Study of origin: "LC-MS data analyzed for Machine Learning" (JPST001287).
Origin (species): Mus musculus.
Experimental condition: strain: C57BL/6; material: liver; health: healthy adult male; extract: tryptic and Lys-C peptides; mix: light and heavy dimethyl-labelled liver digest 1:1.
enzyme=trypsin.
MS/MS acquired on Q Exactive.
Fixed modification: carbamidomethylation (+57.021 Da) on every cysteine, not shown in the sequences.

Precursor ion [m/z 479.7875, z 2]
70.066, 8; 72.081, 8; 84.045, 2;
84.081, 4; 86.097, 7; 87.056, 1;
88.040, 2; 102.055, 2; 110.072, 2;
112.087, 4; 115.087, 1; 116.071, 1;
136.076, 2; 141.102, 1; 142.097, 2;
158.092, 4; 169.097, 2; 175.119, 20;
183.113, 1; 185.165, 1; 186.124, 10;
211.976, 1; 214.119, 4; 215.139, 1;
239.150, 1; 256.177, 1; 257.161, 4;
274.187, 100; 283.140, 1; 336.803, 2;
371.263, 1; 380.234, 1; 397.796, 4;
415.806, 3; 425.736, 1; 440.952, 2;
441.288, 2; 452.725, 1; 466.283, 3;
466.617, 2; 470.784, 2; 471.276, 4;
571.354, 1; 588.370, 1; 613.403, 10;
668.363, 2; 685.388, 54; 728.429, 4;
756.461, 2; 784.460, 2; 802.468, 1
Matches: no peptide assigned